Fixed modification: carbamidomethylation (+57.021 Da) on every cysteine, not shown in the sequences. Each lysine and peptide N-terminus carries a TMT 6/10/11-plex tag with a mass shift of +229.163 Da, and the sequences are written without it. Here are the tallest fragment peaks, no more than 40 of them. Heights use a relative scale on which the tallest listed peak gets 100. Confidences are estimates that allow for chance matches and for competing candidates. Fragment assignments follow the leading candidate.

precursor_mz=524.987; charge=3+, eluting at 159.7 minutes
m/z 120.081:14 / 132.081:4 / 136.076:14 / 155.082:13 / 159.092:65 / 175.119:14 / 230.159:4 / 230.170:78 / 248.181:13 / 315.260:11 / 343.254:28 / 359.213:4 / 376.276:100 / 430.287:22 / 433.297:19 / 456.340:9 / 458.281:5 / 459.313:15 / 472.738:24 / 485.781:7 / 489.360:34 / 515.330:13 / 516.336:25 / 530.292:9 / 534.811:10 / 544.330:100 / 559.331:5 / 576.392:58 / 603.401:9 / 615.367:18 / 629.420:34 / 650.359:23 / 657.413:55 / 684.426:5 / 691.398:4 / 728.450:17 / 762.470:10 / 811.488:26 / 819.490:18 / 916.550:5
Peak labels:
m/z 376.28: y1
m/z 489.36: y2
m/z 576.39: y3
m/z 762.47: y4
m/z 819.49: y5
m/z 916.55: y6
m/z 343.25: b1
m/z 430.29: b2
m/z 544.33: b3
m/z 657.41: b4
m/z 811.49: b6
m/z 315.26: a1
m/z 516.34: a3
m/z 629.42: a4
m/z 155.08: internal PG
m/z 159.09: immonium W
m/z 230.17: tag ion
Peptide matches:
1. LSNLPGWSLK - 0.99
PTMs: only the fixed ones; Formula: C68[13C]8H123N15[15N]2O18; Calculated monoisotopic mass: 1571.9441 Da; Intensity explained: 72%; Cleavages seen: 9 of 9; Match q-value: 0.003; Protein: Integrator complex subunit 9 (INTS9, Q9NV88); Protein positions: 49-58; Stretches of unproven order: none

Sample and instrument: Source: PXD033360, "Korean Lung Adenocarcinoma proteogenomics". Sample source (organism): Homo sapiens. Recorded for this sample: material: lung tissue; clinical group: never-smoker lung adenocarcinoma without EGFR or ALK alteration; extract: tryptic peptides, high-pH reversed-phase fraction, global proteome; fraction: 5. Cleaved with trypsin. MS/MS on Q Exactive, fragmentation by HCD.